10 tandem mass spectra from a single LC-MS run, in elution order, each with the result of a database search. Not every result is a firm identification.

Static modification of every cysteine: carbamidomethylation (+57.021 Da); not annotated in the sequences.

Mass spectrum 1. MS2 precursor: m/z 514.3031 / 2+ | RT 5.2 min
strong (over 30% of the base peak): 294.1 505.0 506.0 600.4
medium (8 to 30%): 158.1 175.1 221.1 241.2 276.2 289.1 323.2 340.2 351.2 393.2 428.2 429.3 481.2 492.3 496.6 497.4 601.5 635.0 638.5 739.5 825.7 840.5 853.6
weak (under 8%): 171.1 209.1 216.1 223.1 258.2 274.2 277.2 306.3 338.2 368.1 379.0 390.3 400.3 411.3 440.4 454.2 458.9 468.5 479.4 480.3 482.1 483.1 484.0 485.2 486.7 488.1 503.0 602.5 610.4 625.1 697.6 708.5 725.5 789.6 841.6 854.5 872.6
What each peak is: 175.1 y1; 390.3 y3; 600.4 y5; 171.1 b2; 428.2 b4; 638.5 b6; 725.5 b7; 853.6 b8; 158.1 y1-NH3; 485.2 y4-H2O; 739.5 y6-NH3; 840.5 y7-NH3; 411.3 b4-NH3; 708.5 b7-NH3; 400.3 a4; 610.4 a6; 505.0 precursor-H2O^2; 601.5 y5 iso1; 841.6 y7-NH3 iso1; 854.5 b8 iso1
Peptide call: GLTRPLSQR
Posterior probability: 98%

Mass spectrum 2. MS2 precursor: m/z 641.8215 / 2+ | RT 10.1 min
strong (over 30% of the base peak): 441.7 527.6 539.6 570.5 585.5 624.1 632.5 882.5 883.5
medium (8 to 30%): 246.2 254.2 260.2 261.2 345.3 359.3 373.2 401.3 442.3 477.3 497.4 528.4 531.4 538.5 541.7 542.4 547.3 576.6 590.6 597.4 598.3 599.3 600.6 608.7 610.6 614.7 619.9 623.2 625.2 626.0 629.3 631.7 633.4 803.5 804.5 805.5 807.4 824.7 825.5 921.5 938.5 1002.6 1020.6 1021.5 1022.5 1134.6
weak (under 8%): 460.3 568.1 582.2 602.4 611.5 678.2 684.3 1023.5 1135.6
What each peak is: 345.3 y3; 460.3 y4; 597.4 y5; 684.3 y6; 882.5 y8; 441.7 y8^2; 585.5 y11^2; 401.3 b4; 938.5 b9; 254.2 b3-H2O; 373.2 a4; 632.5 precursor-H2O^2; 883.5 y8 iso1
Peptide call: LSAEPTSHDLGR
Posterior probability: 98%

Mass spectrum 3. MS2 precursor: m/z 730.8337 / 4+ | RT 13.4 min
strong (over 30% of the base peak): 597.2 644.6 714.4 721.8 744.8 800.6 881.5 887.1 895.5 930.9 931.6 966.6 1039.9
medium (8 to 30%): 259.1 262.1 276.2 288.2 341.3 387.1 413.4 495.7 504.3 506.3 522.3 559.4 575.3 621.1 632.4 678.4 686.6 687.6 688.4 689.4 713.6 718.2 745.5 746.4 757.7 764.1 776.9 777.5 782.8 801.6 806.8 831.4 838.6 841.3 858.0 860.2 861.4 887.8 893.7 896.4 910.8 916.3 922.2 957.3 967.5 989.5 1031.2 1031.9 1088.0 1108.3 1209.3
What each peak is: no ion series assigned
Peptide call: no peptide assigned

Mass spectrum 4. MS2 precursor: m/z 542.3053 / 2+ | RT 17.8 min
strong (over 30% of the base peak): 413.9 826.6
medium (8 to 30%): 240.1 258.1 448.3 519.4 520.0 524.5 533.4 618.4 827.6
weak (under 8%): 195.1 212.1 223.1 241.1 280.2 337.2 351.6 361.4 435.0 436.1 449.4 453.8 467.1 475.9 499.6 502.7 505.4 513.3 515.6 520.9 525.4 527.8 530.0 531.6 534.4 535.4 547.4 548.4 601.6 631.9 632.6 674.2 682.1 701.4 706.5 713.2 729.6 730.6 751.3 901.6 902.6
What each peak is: 448.3 y4; 519.4 y5; 729.6 y7; 826.6 y8; 413.9 y8^2; 258.1 b2; 240.1 b2-H2O; 337.2 b3-H2O; 618.4 b6-H2O; 533.4 precursor-H2O^2; 449.4 y4 iso1; 730.6 y7 iso1; 827.6 y8 iso1
Peptide call: EQPPLASTLK
Posterior probability: 98%

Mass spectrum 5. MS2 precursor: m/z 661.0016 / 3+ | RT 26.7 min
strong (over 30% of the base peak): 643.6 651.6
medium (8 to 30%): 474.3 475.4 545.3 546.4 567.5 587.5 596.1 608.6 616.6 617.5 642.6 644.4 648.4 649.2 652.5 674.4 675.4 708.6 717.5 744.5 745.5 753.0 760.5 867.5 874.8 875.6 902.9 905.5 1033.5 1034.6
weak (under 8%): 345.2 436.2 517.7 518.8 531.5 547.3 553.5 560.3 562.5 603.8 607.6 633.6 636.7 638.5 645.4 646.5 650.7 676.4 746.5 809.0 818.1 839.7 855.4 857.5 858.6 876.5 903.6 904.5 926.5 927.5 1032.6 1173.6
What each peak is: 596.1 y10^2; 616.6 b11^2; 643.6 b12-H2O^2
Peptide call: LSHINPQLSEIATCQNR
Posterior probability: 20%
Could also be: RYSTAPTVEARPSGVM(+15.99)SR [5%]

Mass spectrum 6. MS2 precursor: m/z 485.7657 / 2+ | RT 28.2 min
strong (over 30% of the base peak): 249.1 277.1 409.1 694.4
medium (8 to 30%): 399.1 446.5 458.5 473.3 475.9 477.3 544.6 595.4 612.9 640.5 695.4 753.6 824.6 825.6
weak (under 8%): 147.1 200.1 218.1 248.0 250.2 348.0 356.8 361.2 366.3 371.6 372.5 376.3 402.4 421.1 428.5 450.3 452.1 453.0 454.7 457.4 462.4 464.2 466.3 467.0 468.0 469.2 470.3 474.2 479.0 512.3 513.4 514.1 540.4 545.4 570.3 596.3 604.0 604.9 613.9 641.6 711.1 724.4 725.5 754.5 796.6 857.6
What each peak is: 147.1 y1; 466.3 y4; 595.4 y5; 694.4 y6; 277.1 b2; 376.3 b3; 824.6 b7; 249.1 a2; 596.3 y5 iso1; 695.4 y6 iso1; 825.6 b7 iso1
Peptide call: LYVEFATK
Posterior probability: 80%

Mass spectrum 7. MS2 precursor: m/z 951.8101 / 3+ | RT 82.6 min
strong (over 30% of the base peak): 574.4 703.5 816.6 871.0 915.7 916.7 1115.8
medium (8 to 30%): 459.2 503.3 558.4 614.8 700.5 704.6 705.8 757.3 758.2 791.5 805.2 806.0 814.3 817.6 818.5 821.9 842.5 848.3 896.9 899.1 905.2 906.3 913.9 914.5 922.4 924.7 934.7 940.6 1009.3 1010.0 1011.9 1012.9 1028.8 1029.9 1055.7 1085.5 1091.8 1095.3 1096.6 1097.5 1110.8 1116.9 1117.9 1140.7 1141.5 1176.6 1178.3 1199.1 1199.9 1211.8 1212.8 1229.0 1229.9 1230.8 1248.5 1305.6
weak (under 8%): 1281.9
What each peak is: no ion series assigned
Peptide call: no peptide assigned

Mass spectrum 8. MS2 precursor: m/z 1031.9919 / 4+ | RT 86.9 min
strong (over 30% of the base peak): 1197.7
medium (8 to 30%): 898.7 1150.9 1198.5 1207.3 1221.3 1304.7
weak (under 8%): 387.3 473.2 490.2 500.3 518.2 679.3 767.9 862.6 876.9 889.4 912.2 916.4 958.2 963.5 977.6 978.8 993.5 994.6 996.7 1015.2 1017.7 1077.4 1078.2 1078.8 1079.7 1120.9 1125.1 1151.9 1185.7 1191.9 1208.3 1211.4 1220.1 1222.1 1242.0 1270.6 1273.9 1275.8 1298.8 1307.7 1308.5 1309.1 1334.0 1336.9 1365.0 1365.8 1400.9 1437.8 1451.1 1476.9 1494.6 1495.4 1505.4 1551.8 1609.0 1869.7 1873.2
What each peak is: 963.5 y9; 1150.9 y20^2; 1207.3 y21^2; 996.7 y27^3; 1221.3 y33^3; 1304.7 y35^3; 518.2 b5-H2O; 1197.7 y32^3 or a11
Peptide call: TLSYAPNYDLSTADTVIFSNMVLEELHHVDEASATDR
Posterior probability: 85%

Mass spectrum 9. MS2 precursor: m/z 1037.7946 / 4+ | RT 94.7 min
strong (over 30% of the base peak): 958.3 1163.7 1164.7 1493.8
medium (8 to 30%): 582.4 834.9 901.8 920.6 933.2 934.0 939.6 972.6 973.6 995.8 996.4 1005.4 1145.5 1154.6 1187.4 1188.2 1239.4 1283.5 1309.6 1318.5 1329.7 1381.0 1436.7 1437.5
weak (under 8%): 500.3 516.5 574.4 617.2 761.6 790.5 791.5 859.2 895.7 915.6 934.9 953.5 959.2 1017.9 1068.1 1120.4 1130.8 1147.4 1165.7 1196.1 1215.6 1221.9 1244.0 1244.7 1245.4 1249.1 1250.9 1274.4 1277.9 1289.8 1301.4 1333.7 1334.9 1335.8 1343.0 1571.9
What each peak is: 574.4 y5; 790.5 y7; 953.5 y8; 1163.7 y10; 582.4 y10^2; 1333.7 y12; 1309.6 b13; 1130.8 b22^2; 1187.4 b23^2; 1301.4 b25^2; 901.8 b26^3; 939.6 b27^3; 1436.7 b28^2; 958.3 b28^3; 1145.5 y10-H2O; 1164.7 y10 iso1
Peptide call: IALGEAVDPKDAENLAAMHAELILDTLGIPIYTDSALQR
Posterior probability: 90%

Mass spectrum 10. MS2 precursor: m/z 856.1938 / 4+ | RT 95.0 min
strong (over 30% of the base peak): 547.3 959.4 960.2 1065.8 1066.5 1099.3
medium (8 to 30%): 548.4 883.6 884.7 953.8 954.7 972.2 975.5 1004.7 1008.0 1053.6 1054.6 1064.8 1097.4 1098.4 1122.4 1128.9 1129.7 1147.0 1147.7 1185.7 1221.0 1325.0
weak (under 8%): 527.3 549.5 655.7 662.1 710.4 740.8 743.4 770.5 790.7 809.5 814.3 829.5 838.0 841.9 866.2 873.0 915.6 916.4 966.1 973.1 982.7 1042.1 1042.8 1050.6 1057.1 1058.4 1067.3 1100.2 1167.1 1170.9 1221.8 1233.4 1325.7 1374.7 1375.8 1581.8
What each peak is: no ion series assigned
Peptide call: no confident match

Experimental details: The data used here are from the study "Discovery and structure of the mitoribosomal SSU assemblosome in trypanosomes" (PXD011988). Biological source: Trypanosoma brucei brucei TREU927. Conditions of this sample: strain: TREU927; material: affinity-purified mitoribosomal small subunit assembly intermediate. Protein digestion was performed with trypsin. Measured on LTQ Orbitrap Elite. Fragment tolerance: 0.5 m/z.